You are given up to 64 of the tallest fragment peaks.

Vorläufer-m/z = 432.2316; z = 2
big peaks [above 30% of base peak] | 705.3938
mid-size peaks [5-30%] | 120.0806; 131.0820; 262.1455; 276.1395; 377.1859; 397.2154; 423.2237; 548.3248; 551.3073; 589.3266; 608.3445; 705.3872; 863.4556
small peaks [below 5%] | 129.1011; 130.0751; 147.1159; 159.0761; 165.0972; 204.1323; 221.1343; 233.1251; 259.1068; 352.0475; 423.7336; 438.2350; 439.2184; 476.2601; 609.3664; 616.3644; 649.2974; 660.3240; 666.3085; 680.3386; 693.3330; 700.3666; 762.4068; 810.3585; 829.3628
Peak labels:
147.1159  y1
204.1323  y2
438.2350  y4
551.3073  y5
608.3445  y6
705.3938  y7
159.0761  b2
660.3240  b7
129.1011  y1-H2O
131.0820  a2
423.2237  precursor-H2O 2+
423.7336  precursor-NH3 2+
863.4556  precursor
120.0806  F immonium
Peptide candidates:
1. GTPGLSFGK	almost certain, 99%
PTMs: none
Matched intensity: 60%
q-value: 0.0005
Precursor neutral mass: 862.449 Da
Order taken from the database: G1-T2, S6-F7

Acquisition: The peptides come from proteins digested with trypsin.